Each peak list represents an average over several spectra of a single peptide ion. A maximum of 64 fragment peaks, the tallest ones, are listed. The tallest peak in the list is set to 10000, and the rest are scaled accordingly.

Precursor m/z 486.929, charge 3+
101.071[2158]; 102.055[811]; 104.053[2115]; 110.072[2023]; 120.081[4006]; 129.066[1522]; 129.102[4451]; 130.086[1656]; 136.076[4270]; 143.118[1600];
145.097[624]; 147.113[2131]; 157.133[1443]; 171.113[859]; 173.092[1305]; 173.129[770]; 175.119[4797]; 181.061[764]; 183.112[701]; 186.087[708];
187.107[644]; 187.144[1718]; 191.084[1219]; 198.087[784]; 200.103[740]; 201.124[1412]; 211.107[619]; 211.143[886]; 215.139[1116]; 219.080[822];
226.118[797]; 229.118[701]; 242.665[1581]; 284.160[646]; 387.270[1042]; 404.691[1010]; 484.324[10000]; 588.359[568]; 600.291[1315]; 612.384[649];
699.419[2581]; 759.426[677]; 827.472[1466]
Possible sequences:
1. MSLTAQGASQPLVR (0.99)
Modified residues: none | Calculated monoisotopic mass: 1457.7660 Da | Source protein: Protein AsmA (asmA, P28249) | Position in protein: 68-81 | Organism: Escherichia coli | Residues whose order the peaks leave open: M1-S2, L3-Q6, G7-A8, L12-V13
Peak assignments: imm. Q (101.071), imm. M (104.053), y1 (175.119), a2 (191.084), b2 (219.080), y4++ (242.665), y3 (387.270), y4 (484.324), y5 (612.384), y6 (699.419), y8 (827.472)

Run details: Species sampled: Escherichia coli. Fragmentation by HCD.